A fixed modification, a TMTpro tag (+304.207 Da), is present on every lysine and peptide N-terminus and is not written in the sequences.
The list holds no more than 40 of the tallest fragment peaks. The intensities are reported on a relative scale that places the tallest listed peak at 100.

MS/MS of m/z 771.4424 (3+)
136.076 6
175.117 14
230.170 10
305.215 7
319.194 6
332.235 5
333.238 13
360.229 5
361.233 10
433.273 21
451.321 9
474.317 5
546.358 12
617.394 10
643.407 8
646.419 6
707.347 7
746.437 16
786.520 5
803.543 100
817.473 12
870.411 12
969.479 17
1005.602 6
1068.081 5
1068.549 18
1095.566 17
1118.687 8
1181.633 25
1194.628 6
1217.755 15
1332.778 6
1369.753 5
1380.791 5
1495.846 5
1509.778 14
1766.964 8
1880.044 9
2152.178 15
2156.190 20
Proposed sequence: QIAEAYDVLSDPVKR (very high)
Modifications: only the fixed ones
Chemical formula: C91[13C]14H172N22[15N]4O31
Calculated monoisotopic mass: 2311.3033 Da
Precursor mass error: +0.9 ppm
Share of listed intensity explained: 59%
Cleavages seen: 11 of 14
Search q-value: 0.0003
Protein match: DnaJ homolog subfamily B member 13 (Dnajb13, Q80Y75)
Neutral mass: 2311.305 Da
Annotated peaks:
136.08: immonium Y
175.12: y1+
305.22: intact tag
433.27: b1+
546.36: b2+
617.39: b3+
746.44: b4+
786.52: y4-NH3+
803.54: y4+
817.47: b5+
1005.60: y6+
1095.57: b7+
1118.69: y7+
1194.63: b8+
1217.76: y8+
1332.78: y9+
1495.85: y10+
1509.78: b11+
1766.96: y13+
1880.04: y14+

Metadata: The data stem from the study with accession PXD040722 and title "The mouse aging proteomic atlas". Sample organism: Mus musculus. Experimental condition: strain: C57BL/6J; genotype: wild type; mixed in run: ages 6, 15, 24 and 30 months. The sample was digested using trypsin. MS/MS acquired on Orbitrap Fusion Lumos.